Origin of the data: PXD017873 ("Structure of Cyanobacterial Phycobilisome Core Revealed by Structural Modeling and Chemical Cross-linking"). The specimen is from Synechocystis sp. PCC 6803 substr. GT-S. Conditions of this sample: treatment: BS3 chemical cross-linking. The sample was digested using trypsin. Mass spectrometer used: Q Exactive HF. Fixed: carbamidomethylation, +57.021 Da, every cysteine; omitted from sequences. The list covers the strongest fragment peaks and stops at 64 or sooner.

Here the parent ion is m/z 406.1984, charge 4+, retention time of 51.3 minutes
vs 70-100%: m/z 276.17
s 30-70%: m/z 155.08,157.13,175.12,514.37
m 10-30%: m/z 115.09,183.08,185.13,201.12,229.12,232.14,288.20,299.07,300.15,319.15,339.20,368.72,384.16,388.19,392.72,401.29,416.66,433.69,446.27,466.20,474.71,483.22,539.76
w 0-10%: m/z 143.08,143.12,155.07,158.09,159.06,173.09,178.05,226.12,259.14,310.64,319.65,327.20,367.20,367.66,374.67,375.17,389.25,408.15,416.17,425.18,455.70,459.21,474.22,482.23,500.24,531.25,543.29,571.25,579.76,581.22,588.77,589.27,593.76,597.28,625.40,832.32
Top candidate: EAALDIVNDPNGITR with an aluminium ion in place of three protons (+23.958 Da); the site is not settled (prob. 40%); alternatively another sequence or form (prob. 60%)
Measured neutral mass: 1620.764 Da
Ion assignments: 175.12: y1 +R, 276.17: y2 +T, 389.25: y3 +I, 446.27: y4 +G, 455.70: y8 2+, 500.24: b5, 158.09: y1-NH3, 259.14: y2-NH3, 543.29: y5-NH3, 183.08: b2-H2O, 367.20: b4-H2O, 482.23: b5-H2O, 173.09: a2, 300.15: internal ALD, 327.20: internal IVN